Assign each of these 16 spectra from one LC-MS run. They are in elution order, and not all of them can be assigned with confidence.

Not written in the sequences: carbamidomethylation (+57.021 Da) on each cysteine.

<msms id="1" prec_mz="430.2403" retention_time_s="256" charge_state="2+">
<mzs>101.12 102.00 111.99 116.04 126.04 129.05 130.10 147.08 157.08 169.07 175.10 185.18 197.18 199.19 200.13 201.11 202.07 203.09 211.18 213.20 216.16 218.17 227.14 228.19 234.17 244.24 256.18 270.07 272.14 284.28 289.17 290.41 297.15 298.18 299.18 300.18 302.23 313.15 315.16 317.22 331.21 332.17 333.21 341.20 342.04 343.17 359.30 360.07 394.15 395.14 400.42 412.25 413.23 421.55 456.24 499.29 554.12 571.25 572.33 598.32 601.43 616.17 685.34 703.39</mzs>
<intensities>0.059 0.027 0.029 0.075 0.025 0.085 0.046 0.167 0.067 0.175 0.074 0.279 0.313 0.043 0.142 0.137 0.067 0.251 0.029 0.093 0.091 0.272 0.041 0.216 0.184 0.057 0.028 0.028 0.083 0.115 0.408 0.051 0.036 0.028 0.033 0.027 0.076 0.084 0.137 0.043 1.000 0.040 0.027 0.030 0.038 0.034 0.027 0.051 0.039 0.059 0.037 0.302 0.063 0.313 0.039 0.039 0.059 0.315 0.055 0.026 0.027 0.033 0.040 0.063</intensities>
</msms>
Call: RSVLDNR
Est. probability: 75%
Interpreted peaks:
  175.10 y1+
  289.17 y2+
  703.39 y6+
  244.24 b2+
  456.24 b4+
  571.25 b5+
  157.08 y1-H2O+
  272.14 y2-NH3+
  499.29 y4-H2O+
  598.32 y5-H2O+
  227.14 b2-NH3+
  129.05 a1+
  216.16 a2+
  315.16 a3+
  421.55 precursor-H2O++
  572.33 b5+ M+1

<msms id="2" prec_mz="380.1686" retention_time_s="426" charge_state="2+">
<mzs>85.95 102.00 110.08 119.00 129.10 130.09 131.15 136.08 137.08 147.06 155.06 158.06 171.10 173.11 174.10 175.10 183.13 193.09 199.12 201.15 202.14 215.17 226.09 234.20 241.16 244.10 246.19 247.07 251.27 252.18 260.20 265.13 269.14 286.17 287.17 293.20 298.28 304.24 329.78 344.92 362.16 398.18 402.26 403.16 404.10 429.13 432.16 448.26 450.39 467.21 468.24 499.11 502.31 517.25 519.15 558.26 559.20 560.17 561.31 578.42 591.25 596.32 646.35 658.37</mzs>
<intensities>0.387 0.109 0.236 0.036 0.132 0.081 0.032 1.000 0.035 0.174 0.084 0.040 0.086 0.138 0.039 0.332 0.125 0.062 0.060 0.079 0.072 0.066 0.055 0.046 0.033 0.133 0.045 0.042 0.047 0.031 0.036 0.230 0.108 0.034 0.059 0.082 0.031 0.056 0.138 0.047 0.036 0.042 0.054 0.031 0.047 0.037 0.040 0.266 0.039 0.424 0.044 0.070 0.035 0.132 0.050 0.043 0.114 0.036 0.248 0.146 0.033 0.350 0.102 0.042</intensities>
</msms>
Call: unidentified

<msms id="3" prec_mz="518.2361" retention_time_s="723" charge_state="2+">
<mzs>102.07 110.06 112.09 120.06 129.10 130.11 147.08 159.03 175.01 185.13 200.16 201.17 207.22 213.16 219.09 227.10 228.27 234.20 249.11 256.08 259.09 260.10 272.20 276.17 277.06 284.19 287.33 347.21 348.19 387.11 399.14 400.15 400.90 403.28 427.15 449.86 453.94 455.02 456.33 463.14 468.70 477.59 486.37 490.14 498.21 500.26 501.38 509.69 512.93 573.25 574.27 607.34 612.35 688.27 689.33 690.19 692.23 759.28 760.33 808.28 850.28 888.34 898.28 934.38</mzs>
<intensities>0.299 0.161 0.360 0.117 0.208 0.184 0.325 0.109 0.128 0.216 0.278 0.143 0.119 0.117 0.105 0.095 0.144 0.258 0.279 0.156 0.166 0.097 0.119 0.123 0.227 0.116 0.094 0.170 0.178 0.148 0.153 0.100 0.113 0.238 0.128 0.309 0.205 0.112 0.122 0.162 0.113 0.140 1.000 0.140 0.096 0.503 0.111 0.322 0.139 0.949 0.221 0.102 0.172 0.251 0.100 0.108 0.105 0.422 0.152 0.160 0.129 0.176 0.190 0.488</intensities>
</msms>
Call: M[Oxidation]EADPELSK
Est. probability: 95%
Interpreted peaks:
  147.08 y1+
  234.20 y2+
  347.21 y3+
  573.25 y5+
  287.33 y5++
  688.27 y6+
  759.28 y7+
  888.34 y8+
  277.06 b2+
  348.19 b3+
  463.14 b4+
  129.10 y1-H2O+
  259.09 b2-H2O+
  120.06 a1+
  249.11 a2+
  574.27 y5+ M+1
  689.33 y6+ M+1
  760.33 y7+ M+1

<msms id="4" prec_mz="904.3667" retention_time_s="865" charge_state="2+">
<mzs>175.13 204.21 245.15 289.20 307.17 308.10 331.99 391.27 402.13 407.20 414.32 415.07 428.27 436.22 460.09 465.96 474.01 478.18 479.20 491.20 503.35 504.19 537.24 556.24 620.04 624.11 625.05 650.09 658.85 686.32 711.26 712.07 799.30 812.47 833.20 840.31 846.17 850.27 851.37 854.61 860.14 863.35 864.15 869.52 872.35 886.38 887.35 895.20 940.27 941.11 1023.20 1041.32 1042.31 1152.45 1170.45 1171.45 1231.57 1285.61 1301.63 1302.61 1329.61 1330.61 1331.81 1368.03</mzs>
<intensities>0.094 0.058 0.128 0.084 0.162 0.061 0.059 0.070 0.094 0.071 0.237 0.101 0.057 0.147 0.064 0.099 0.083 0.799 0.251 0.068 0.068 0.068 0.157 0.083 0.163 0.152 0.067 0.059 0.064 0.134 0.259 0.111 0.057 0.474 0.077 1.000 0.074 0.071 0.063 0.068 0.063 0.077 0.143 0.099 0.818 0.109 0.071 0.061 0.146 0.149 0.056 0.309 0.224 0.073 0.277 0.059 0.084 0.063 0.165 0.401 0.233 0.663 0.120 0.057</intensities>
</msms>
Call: ESCNM[Oxidation]ETQTSSTFNR
Est. probability: 99%
Interpreted peaks:
  175.13 y1+
  289.20 y2+
  436.22 y3+
  537.24 y4+
  624.11 y5+
  711.26 y6+
  812.47 y7+
  940.27 y8+
  1041.32 y9+
  1170.45 y10+
  840.31 y14++
  491.20 b4+
  1152.45 y10-H2O+
  474.01 b4-NH3+
  620.04 b5-H2O+
  850.27 b7-H2O+
  895.20 precursor-H2O++
  625.05 y5+ M+1
  712.07 y6+ M+1
  1042.31 y9+ M+1
  1171.45 y10+ M+1

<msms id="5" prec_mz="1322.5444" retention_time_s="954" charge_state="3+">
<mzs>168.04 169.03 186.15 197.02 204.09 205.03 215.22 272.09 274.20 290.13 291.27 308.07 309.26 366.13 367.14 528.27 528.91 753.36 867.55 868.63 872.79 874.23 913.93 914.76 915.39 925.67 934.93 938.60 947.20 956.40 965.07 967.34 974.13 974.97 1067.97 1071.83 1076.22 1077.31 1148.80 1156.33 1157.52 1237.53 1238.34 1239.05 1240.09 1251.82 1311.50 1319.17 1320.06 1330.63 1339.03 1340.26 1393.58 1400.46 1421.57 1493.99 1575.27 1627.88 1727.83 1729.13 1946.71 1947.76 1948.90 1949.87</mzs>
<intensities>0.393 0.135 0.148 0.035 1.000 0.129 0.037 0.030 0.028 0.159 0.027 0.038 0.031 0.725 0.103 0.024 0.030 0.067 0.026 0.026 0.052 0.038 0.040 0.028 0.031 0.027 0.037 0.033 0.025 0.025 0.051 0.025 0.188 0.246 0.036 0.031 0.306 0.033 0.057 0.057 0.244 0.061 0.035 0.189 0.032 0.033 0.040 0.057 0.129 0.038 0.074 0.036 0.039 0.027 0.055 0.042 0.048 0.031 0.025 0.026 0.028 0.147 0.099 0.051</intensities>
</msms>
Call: no peptide assigned

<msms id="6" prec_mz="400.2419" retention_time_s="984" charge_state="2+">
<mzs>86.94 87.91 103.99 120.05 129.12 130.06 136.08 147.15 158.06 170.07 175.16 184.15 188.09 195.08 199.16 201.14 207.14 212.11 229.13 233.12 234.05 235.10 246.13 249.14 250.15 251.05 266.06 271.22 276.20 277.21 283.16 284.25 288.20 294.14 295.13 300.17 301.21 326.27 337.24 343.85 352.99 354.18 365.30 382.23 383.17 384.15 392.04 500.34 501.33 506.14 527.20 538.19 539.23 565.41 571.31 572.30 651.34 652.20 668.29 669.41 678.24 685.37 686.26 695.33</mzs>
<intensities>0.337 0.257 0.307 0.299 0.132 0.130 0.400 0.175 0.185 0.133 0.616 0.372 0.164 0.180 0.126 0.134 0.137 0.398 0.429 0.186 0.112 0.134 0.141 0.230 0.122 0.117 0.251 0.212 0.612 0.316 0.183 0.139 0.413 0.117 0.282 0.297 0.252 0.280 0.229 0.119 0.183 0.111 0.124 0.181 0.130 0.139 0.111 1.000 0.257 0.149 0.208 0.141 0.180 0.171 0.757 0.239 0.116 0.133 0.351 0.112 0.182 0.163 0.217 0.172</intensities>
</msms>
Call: NNAVLLR
Est. probability: 85%
Interpreted peaks:
  175.16 y1+
  288.20 y2+
  500.34 y4+
  571.31 y5+
  685.37 y6+
  229.13 b2+
  300.17 b3+
  158.06 y1-NH3+
  271.22 y2-NH3+
  212.11 b2-NH3+
  283.16 b3-NH3+
  382.23 b4-NH3+
  86.94 a1+
  201.14 a2+
  501.33 y4+ M+1
  572.30 y5+ M+1

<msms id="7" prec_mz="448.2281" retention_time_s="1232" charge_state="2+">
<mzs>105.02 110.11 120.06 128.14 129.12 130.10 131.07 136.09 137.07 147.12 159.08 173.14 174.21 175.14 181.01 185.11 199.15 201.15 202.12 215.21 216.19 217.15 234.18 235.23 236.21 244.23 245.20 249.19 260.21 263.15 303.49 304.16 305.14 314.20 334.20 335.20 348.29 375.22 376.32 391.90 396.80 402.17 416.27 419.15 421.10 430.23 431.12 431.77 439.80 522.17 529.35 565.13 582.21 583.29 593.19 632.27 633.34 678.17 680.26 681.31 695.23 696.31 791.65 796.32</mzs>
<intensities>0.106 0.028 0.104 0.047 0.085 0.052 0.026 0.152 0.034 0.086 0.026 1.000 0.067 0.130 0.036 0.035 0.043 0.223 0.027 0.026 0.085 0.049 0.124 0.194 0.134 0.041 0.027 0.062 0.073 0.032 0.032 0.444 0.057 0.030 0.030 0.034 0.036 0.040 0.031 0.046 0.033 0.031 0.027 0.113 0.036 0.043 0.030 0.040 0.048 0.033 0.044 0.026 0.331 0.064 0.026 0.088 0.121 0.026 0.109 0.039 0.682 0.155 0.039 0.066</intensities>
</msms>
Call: none found

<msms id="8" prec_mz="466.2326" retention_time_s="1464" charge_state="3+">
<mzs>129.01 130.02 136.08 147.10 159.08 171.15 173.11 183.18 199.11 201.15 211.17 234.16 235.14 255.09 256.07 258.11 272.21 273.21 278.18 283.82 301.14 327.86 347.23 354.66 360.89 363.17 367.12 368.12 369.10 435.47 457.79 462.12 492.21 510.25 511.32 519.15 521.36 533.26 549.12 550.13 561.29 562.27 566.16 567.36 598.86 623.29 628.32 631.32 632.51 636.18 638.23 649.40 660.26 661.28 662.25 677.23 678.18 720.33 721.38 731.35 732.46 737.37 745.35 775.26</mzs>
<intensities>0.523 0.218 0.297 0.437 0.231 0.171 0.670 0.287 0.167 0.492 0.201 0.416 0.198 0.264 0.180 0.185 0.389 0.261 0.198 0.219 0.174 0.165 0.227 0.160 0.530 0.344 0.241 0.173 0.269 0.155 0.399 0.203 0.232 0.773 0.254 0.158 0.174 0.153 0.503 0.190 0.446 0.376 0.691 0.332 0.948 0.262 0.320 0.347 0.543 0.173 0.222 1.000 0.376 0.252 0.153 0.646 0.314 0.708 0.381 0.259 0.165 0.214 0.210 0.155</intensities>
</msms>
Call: DRYGGQPLFSEK
Est. probability: 99%
Interpreted peaks:
  147.10 y1+
  363.17 y3+
  510.25 y4+
  623.29 y5+
  720.33 y6+
  360.89 y6++
  272.21 b2+
  492.21 b4+
  677.23 b6+
  561.29 b10++
  258.11 y2-H2O+
  255.09 b2-NH3+
  136.08 immonium Y
  511.32 y4+ M+1
  678.18 b6+ M+1
  721.38 y6+ M+1

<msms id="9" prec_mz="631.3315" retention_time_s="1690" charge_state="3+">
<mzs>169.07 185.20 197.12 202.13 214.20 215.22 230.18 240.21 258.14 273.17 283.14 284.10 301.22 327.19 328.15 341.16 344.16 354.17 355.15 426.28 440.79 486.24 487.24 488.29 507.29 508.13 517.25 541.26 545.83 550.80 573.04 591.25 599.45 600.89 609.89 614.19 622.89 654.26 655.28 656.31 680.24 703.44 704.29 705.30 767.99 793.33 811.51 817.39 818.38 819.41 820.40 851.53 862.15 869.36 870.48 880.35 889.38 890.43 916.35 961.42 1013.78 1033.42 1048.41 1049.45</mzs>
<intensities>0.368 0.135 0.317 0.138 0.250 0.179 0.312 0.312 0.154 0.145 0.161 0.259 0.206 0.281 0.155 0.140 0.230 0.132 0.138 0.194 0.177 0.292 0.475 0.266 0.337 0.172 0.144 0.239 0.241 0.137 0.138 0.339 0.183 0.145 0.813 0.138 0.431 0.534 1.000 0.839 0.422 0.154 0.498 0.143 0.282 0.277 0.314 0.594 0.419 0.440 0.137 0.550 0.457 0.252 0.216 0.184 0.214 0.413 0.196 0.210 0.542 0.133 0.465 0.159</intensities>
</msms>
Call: no confident match

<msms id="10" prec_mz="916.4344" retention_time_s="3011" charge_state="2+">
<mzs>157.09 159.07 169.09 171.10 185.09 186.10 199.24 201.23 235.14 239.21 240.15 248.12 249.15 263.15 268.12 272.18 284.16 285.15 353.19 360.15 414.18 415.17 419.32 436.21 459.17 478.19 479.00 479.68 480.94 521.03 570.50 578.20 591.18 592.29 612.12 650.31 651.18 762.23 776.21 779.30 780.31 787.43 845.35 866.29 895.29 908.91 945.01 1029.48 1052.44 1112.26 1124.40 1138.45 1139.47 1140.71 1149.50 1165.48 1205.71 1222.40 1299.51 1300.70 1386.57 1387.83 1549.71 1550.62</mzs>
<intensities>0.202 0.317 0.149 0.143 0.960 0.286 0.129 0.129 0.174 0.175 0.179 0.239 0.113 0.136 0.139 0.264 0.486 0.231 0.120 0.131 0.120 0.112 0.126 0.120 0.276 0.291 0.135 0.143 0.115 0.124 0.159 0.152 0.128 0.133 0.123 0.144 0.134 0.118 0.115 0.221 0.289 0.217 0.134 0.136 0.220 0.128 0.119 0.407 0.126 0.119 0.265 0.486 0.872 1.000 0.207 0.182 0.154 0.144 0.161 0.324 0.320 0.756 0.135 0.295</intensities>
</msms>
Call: IAVYSCPFDGMITETK
Est. probability: 90%
Interpreted peaks:
  248.12 y2+
  478.19 y4+
  591.18 y5+
  779.30 y7+
  1138.45 y10+
  185.09 b2+
  284.16 b3+
  360.15 y3-NH3+
  762.23 y7-NH3+
  157.09 a2+
  419.32 a4+

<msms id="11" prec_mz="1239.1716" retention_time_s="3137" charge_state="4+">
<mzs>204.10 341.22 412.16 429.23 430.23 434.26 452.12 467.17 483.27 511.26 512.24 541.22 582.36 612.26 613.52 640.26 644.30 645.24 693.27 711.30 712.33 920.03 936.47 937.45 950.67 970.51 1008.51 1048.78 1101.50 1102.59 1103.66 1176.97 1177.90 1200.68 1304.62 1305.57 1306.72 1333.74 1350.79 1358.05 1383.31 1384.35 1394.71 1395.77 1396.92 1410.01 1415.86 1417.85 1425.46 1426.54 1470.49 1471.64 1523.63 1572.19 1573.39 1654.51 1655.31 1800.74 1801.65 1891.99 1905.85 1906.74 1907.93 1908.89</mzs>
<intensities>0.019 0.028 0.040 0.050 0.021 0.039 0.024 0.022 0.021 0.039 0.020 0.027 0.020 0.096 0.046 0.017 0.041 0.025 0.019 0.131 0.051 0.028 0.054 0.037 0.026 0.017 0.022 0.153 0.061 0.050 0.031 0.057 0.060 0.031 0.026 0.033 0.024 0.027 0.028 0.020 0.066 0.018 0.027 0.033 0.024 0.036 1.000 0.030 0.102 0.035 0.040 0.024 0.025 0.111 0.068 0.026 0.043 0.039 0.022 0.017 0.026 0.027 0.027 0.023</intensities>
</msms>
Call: not identified

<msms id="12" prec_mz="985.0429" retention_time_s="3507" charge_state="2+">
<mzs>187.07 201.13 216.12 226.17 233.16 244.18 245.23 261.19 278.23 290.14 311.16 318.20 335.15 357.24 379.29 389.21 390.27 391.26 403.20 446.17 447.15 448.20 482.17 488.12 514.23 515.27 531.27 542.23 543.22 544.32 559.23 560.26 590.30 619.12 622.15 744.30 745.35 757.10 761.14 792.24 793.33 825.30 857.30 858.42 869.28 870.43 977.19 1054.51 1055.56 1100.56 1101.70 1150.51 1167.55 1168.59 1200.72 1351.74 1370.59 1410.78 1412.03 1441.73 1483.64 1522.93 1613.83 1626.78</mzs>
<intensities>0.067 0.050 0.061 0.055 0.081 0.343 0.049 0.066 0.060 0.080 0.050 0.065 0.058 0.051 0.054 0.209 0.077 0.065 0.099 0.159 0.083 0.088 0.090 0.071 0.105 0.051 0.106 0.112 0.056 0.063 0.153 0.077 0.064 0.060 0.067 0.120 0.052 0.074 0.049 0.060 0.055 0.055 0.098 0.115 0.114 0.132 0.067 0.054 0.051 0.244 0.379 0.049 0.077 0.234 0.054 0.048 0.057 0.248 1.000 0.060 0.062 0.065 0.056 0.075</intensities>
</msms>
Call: IGPYQPNVPVGIDYVIPK
Est. probability: 80%
Interpreted peaks:
  244.18 y2+
  357.24 y3+
  1100.56 y10+
  1410.78 y13+
  559.23 b5+
  869.28 b8+
  226.17 y2-H2O+
  542.23 b5-NH3+
  403.20 a4+
  531.27 a5+

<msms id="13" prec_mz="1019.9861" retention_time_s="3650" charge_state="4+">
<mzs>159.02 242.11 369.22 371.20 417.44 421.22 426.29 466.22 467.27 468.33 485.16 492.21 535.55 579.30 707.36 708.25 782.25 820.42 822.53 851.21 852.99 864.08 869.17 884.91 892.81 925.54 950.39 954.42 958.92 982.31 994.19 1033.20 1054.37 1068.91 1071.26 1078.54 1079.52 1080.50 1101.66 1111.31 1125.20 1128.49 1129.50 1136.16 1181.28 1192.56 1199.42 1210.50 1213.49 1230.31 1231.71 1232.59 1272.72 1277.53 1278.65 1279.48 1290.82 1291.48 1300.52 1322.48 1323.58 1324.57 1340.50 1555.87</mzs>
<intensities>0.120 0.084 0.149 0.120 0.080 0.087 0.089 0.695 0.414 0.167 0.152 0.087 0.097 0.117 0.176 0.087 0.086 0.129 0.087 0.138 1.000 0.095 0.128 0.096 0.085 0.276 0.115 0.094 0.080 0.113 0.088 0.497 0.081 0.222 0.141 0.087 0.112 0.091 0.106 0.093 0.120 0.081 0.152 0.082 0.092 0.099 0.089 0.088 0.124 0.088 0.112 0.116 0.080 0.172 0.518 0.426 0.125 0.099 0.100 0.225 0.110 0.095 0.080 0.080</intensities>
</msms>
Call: not identified

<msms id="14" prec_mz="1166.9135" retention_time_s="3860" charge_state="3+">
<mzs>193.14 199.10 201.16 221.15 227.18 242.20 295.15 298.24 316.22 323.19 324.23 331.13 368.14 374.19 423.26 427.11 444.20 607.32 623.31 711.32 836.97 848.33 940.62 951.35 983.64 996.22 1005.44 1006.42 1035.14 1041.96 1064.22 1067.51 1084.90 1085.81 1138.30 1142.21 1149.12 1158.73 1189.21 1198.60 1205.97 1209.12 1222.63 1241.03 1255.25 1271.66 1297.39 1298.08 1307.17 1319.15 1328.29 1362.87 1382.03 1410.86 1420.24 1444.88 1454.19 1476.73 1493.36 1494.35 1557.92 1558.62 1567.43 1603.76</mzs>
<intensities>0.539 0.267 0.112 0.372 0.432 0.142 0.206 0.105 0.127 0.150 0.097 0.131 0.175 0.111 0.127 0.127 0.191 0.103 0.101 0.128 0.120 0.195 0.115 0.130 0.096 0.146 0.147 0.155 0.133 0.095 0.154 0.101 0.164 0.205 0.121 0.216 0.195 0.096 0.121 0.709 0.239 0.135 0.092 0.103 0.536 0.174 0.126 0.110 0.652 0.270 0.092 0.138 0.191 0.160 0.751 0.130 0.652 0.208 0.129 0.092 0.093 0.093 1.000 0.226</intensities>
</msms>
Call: no reliable match

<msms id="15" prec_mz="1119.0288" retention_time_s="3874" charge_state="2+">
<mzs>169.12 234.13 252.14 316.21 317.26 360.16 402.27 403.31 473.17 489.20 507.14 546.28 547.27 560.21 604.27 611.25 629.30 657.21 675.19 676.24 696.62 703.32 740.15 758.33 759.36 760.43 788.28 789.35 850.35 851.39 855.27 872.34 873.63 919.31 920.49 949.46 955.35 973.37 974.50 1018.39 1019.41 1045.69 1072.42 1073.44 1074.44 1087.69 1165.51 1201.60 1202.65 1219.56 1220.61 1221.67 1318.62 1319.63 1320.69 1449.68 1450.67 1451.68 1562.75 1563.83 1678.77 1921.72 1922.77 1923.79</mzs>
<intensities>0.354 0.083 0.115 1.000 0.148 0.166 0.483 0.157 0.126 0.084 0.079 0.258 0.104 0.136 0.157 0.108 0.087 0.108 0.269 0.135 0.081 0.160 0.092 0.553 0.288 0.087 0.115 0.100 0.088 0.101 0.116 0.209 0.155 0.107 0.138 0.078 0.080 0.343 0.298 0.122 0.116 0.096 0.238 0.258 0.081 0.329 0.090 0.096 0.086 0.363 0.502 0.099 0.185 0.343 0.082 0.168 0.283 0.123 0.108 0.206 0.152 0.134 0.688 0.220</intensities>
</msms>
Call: unassigned

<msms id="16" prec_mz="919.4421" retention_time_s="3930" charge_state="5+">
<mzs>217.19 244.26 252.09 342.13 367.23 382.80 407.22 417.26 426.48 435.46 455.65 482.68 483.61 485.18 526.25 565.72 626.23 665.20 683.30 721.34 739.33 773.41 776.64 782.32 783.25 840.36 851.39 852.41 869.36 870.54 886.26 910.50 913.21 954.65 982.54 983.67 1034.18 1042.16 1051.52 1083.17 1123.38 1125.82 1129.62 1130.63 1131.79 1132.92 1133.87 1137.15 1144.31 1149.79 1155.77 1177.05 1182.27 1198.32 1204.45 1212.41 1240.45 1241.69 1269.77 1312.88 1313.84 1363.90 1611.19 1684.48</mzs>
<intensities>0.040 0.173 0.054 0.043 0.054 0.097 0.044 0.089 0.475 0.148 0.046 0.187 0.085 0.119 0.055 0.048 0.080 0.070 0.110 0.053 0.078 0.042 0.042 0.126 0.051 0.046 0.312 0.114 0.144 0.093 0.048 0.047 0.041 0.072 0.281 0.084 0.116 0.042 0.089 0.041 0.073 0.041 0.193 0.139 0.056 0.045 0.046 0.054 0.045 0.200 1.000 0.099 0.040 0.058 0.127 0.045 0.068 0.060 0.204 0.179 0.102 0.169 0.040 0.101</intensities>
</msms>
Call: not identified

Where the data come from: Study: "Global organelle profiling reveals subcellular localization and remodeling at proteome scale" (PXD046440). The study covers Homo sapiens and Human coronavirus OC43. Experimental condition: strain: HEK293; material: cells. Digest: trypsin. Instrument: Orbitrap Fusion Lumos, HCD. Fragment m/z values are accurate only to about 0.5.